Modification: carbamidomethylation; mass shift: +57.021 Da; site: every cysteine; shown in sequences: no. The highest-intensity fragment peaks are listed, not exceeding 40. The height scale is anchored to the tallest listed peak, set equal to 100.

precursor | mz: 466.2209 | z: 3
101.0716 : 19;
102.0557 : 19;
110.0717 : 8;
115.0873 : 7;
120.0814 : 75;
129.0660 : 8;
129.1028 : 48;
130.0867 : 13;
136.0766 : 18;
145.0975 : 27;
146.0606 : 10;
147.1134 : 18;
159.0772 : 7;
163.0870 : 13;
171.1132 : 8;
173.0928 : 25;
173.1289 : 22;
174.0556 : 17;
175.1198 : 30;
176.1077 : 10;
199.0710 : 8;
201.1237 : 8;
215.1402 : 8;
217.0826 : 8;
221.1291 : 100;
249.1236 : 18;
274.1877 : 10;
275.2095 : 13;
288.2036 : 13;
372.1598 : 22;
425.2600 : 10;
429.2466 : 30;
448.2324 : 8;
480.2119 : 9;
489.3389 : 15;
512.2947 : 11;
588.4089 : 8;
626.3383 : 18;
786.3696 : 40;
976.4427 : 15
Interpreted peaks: 110.07 immonium H, 120.08 immonium F, 145.10 internal TA-CO, 173.09 internal TA, 175.12 y(1), 221.13 a(2), 249.12 b(2), 288.20 y(2), 425.26 y(3), 480.21 y(7)-NH3++, 512.29 y(4), 626.34 y(5), 786.37 y(6), 976.44 y(7)
Top candidate: TFTAW(kyn)CNSHLR
P(correct): 90%
Mods: oxidation to kynurenine on W5
Theoretical neutral mass: 1395.6354 Da
Backbone bonds with an ion: 8 of 10
Neutral mass: 1395.641 Da

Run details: Organisms in this study: Homo sapiens and Mus musculus. Sample details: material: cortex; genotype: wild type; treatment: immunoprecipitation with anti-CUL3; time: adult; extract: immunoprecipitate. Protease used: trypsin. The fragmentation method was HCD, and the measurements were made on Q Exactive.